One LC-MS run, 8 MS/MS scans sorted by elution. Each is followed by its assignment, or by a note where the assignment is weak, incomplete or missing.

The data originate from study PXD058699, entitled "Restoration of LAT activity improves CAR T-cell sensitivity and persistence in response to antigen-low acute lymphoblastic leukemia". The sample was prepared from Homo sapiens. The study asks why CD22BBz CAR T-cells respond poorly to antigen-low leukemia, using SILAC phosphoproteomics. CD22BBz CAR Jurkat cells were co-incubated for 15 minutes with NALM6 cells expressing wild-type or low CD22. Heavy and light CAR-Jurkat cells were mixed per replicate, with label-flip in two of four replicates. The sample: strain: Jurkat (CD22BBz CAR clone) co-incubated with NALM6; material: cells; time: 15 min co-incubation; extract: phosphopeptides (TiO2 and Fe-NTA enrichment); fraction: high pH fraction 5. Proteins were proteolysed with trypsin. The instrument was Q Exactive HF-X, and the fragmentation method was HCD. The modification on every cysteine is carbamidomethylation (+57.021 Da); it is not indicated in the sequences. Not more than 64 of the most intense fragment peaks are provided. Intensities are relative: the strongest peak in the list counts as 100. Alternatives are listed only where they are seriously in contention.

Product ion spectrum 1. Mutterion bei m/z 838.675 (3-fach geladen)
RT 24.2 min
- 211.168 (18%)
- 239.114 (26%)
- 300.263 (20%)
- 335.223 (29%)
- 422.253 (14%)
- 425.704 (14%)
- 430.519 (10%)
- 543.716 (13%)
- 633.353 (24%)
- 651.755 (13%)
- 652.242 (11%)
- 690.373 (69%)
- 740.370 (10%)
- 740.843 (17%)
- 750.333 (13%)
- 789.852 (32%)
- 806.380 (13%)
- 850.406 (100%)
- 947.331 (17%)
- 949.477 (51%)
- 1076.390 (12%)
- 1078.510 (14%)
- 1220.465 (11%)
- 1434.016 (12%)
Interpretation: HTPNTS(+79.97)DNEGSDTEVCGPNSPSK(+4.03)
Assignment confidence: toss-up, 50%
Also possible: HTPNT(+79.97)SDNEGSDTEVCGPNSPSK(+4.03) (long shot, 25%); HTPNTSDNEGS(+79.97)DTEVCGPNSPSK(+4.03) (long shot, 5%); HT(+79.97)PNTSDNEGSDTEVCGPNSPSK(+4.03) (long shot, 5%)
Too few site-determining ions to place the modification firmly.
Explained peaks (first sequence):
b2: 239.114
y3: 335.223
y4: 422.253
y8^2: 425.704
y6: 633.353
y7: 690.373
y8: 850.406
b8: 947.331
y9: 949.477
y10: 1078.510

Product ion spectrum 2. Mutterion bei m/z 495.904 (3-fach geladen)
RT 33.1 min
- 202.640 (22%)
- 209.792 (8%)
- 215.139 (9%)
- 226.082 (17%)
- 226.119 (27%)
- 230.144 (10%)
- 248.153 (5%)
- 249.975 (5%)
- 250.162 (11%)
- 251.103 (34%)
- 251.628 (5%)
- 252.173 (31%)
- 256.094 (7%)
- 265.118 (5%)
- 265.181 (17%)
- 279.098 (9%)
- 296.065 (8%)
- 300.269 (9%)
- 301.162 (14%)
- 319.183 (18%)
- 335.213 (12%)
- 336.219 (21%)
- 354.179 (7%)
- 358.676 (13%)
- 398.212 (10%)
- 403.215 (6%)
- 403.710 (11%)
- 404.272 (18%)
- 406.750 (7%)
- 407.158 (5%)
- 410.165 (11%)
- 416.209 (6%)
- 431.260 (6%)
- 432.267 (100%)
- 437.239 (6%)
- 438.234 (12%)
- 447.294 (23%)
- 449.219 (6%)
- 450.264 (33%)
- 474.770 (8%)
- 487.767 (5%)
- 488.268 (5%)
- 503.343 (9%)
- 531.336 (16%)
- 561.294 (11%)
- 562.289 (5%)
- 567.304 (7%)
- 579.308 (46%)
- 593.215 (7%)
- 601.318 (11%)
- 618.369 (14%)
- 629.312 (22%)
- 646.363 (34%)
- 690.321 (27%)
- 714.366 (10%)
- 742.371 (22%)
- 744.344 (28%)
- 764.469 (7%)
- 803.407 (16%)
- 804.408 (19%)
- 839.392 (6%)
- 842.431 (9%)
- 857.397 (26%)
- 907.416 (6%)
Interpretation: SR(+6.02)S(+79.97)LVDYENANK(+4.03)
Assignment confidence: very likely, 90%
Also possible: S(+79.97)R(+6.02)SLVDYENANK(+4.03) (long shot, 10%)
Too few site-determining ions to place the modification firmly.
Mods: a heavy SILAC label on R2, phosphorylation on S3 and a SILAC label on K12
Explained peaks (first sequence):
y2-NH3: 248.153
b2: 250.162
internal DY-CO: 251.103
y2: 265.181
internal DY: 279.098
b3-H3PO4: 319.183
y3: 336.219
internal YEN: 407.158
b4-H3PO4: 432.267
y4: 450.264
b5-H3PO4: 531.336
y5-H2O: 561.294
y5-NH3: 562.289
y5: 579.308
a5: 601.318
b5: 629.312
b6-H3PO4: 646.363
y6: 742.371
b6: 744.344
y7-H2O: 839.392
y7: 857.397
b7: 907.416

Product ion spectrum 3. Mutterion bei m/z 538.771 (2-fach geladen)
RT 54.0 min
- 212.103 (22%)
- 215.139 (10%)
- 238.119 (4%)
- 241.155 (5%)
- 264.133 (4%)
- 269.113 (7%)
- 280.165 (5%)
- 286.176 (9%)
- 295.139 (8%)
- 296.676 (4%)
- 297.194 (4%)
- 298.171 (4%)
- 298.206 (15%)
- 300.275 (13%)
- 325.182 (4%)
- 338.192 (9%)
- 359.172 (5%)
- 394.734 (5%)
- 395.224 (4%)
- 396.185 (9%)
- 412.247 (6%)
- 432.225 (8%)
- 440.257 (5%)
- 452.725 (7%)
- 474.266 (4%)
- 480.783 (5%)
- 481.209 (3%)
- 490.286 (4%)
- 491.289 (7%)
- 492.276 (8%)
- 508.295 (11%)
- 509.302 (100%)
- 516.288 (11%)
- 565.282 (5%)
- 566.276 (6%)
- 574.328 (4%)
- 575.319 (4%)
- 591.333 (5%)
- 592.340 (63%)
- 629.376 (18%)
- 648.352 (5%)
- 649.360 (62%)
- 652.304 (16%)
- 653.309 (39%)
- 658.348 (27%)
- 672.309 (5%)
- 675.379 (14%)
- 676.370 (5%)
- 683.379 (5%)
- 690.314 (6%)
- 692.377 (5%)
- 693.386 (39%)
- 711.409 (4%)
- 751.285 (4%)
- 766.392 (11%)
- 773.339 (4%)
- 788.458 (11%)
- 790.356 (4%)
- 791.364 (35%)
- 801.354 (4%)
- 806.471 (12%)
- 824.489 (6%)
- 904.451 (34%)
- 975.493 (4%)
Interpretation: TAITT(+79.97)PNFK(+4.03)
Assignment confidence: near certain, 99%
Also possible: none
Mods: phosphorylation on T5 and a SILAC label on K9
Explained peaks:
internal PN: 212.103
internal IT: 215.139
b3: 286.176
y5-H3PO4^2: 296.676
y2: 298.206
internal PNF: 359.172
y3-NH3: 395.224
y6^2: 396.185
y3: 412.247
y7^2: 452.725
y4-H2O: 491.289
y4-NH3: 492.276
y4: 509.302
y5-H3PO4: 592.340
y5-H2O: 672.309
y5: 690.314
y6-H3PO4: 693.386
y6: 791.364
y7-H3PO4: 806.471
y7: 904.451
y8: 975.493

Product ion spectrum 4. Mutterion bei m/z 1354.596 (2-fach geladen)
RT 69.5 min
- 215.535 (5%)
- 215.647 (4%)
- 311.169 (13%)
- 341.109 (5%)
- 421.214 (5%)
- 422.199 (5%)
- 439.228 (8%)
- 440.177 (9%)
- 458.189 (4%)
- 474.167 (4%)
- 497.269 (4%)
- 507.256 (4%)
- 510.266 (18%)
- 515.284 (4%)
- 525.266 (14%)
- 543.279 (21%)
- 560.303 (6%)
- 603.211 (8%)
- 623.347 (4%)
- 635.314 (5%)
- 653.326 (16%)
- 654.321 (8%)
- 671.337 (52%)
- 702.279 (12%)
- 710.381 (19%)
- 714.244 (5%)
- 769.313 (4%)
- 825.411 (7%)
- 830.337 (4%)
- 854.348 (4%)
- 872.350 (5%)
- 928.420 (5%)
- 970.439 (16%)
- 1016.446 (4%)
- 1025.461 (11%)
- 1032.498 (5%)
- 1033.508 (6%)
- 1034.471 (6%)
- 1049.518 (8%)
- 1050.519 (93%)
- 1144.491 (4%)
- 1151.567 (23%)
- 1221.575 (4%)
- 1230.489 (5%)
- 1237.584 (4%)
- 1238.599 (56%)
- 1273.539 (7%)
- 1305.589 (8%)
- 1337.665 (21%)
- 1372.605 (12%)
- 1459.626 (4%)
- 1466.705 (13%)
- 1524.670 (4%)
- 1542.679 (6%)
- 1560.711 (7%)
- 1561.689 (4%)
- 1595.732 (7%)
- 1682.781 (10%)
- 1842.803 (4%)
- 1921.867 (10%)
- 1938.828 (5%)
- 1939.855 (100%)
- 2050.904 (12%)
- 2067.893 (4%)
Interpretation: ISSSS(+79.97)VQPCSEEVSTPQDSLAQCK(+4.03)
Assignment confidence: long shot, 35%
Also possible: ISSS(+79.97)SVQPCSEEVSTPQDSLAQCK(+4.03) (long shot, 30%); IS(+79.97)SSSVQPCSEEVSTPQDSLAQCK(+4.03) (long shot, 20%); ISS(+79.97)SSVQPCSEEVSTPQDSLAQCK(+4.03) (long shot, 15%)
Too few site-determining ions to place the modification firmly.
Explained peaks (first sequence):
y2: 311.169
y3-H2O: 421.214
y3-NH3: 422.199
y3: 439.228
internal PCSE: 474.167
y4: 510.266
b6-H3PO4: 543.279
internal PCSEE: 603.211
y5: 623.347
b7-H3PO4: 671.337
internal PCSEEV: 702.279
y6: 710.381
b7: 769.313
y7: 825.411
b9-H3PO4: 928.420
y17^2: 970.439
y18-H2O^2: 1025.461
y9-H2O: 1032.498
y9-H2O+i: 1033.508
y18^2: 1034.471
y9: 1050.519
b11-H3PO4: 1144.491
y10: 1151.567
y11-NH3: 1221.575
y11: 1238.599
b12-H3PO4: 1273.539
p-H3PO4^2: 1305.589
y12: 1337.665
b13-H3PO4: 1372.605
b14-H3PO4: 1459.626
y13: 1466.705
y15: 1682.781
y16: 1842.803
y17-H2O: 1921.867
y17: 1939.855
y18-NH3: 2050.904

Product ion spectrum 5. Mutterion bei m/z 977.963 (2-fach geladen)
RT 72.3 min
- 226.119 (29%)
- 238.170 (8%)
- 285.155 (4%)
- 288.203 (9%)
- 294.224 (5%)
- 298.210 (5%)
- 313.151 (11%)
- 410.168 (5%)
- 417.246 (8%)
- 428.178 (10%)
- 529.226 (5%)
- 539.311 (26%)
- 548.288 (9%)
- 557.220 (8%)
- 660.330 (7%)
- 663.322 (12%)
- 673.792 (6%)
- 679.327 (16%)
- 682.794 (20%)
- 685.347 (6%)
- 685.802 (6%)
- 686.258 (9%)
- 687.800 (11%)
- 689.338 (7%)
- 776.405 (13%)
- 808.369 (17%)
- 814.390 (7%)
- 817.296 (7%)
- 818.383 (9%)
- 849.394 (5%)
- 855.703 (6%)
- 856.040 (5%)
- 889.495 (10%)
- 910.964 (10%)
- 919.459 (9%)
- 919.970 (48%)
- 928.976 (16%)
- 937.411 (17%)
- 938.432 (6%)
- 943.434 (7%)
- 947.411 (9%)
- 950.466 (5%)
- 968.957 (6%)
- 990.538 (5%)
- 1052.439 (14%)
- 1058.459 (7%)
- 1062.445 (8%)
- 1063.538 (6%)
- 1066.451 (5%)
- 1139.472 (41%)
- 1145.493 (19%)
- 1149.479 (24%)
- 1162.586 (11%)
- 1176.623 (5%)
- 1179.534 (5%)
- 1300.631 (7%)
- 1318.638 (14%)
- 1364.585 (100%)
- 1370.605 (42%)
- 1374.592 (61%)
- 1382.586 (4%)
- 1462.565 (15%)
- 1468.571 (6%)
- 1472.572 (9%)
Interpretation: HGSGPNIILTGDSS(+79.97)PGFSK(+4.03)
Assignment confidence: likely, 65%
Also possible: HGSGPNIILTGDS(+79.97)SPGFSK(+4.03) (long shot, 15%)
Too few site-determining ions to place the modification firmly.
Explained peaks (first sequence):
y2: 238.170
y5: 539.311
b7: 663.322
b8: 776.405
b9: 889.495
p-H3PO4^2: 928.976
p-H2O^2: 968.957
b10: 990.538
y10: 1066.451
b12: 1162.586
y11: 1179.534
b14-H3PO4: 1318.638

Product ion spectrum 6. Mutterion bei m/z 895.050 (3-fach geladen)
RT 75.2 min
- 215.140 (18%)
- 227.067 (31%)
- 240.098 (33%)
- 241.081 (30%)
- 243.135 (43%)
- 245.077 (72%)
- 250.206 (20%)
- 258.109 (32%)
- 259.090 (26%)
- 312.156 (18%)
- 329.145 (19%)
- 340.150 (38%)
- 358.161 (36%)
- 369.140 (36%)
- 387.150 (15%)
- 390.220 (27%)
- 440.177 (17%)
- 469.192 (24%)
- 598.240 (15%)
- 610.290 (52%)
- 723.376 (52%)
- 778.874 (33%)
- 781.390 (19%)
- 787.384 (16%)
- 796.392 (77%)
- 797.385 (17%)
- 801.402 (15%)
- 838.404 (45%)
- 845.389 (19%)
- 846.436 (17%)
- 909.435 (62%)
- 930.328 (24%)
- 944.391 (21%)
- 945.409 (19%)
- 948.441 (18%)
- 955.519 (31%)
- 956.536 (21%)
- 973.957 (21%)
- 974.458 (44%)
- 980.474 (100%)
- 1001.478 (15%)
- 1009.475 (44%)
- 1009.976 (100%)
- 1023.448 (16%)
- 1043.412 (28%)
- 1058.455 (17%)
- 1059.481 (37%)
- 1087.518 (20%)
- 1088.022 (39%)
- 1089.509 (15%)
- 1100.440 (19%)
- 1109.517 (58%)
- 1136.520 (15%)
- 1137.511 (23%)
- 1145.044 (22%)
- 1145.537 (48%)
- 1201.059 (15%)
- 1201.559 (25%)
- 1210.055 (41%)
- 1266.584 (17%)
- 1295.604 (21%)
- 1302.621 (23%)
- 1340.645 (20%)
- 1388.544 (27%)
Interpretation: R(+6.02)SAS(+79.97)PDDDLGSSNWEAADLGNEER(+6.02)
Assignment confidence: very likely, 85%
Also possible: R(+6.02)S(+79.97)ASPDDDLGSSNWEAADLGNEER(+6.02) (long shot, 15%)
Too few site-determining ions to place the modification firmly.
Mods: a heavy SILAC label on R1, phosphorylation on S4 and a heavy SILAC label on R24
Explained peaks (first sequence):
internal AAD: 258.109
internal EAAD: 387.150
b4-H3PO4: 390.220
y5: 610.290
y6: 723.376
y7: 838.404
y8: 909.435
b8: 930.328
y9: 980.474
b9: 1043.412
b11-H3PO4: 1089.509
b10: 1100.440
y10: 1109.517
y11: 1295.604
b13: 1388.544

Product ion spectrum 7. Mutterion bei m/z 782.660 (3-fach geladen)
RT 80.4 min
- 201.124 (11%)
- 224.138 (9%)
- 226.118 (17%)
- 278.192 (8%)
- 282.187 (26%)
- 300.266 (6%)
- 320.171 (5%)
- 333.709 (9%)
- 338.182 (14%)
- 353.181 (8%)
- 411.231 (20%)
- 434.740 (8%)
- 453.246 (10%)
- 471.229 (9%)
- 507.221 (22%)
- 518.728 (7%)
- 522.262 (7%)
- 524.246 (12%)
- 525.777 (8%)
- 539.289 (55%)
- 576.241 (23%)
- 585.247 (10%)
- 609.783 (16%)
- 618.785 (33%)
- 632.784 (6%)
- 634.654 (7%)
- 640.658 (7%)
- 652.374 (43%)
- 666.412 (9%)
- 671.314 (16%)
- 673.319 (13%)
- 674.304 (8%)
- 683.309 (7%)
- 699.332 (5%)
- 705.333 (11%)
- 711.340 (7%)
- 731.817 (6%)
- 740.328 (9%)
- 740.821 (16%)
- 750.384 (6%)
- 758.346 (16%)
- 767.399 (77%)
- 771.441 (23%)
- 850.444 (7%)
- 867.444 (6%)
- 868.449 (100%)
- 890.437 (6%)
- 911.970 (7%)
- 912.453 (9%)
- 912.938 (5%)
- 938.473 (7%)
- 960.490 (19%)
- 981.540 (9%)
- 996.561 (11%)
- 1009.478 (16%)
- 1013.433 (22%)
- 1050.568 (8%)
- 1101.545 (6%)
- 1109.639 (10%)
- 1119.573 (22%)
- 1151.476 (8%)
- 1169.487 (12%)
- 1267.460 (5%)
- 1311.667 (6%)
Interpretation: SLHGEFSAS(+79.97)DSS(+79.97)LTDIQETR(+6.02)
Assignment confidence: toss-up, 55%
Also possible: SLHGEFSAS(+79.97)DS(+79.97)SLTDIQETR(+6.02) (long shot, 30%); SLHGEFSASDS(+79.97)S(+79.97)LTDIQETR(+6.02) (long shot, 10%)
Too few site-determining ions to place the modification firmly.
Explained peaks (first sequence):
b2: 201.124
y2: 282.187
b3-H2O: 320.171
b3: 338.182
y3: 411.231
b10-H3PO4^2: 507.221
y4-NH3: 522.262
b5: 524.246
y9-H3PO4^2: 525.777
y4: 539.289
y5: 652.374
b6: 671.314
b7: 758.346
y6: 767.399
y7-H2O: 850.444
y7: 868.449
y8: 981.540
b10-H3PO4: 1013.433
b12-H3PO4: 1267.460

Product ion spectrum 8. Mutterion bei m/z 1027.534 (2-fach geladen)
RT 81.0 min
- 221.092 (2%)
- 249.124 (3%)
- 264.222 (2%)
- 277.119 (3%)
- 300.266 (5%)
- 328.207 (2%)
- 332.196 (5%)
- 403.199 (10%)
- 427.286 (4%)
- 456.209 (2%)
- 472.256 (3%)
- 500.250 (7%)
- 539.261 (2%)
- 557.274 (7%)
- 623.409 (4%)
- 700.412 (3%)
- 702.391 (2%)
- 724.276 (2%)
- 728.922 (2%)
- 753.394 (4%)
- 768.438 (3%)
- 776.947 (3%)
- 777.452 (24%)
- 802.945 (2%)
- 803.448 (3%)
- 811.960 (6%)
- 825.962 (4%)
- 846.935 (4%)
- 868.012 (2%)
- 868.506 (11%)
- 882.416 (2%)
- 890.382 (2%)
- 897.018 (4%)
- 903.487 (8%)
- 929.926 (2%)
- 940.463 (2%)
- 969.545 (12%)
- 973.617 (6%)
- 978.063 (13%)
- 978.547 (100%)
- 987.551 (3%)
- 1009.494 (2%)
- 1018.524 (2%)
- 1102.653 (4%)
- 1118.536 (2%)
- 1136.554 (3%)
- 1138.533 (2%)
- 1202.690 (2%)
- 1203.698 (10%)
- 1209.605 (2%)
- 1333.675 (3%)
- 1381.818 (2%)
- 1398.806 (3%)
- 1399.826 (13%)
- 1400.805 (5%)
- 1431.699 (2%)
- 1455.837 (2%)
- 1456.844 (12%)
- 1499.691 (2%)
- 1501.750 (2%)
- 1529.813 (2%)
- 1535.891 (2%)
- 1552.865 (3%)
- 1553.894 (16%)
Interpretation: YGLS(+79.97)PGPVTESTR(+6.02)PVYLK(+4.03)
Assignment confidence: near certain, 99%
Also possible: none
Mods: phosphorylation on S4, a heavy SILAC label on R13 and a SILAC label on K18
Explained peaks:
b2: 221.092
y2: 264.222
b4-H3PO4: 403.199
y3: 427.286
b5-H3PO4: 500.250
b6-H3PO4: 557.274
y5: 623.409
y12^2: 700.412
y13^2: 728.922
b8-H3PO4: 753.394
y14-H2O^2: 768.438
y14^2: 777.452
y15-H3PO4^2: 811.960
b16-H3PO4^2: 846.935
y16-H3PO4^2: 868.506
y17-H3PO4^2: 897.018
b17-H3PO4^2: 903.487
y8: 973.617
p-H3PO4^2: 978.547
p-H2O^2: 1018.524
y9: 1102.653
y10: 1203.698
b13-H3PO4: 1333.675
y12-H2O: 1381.818
y12: 1399.826
y13: 1456.844
b15-H3PO4: 1529.813
y14-H2O: 1535.891
y14: 1553.894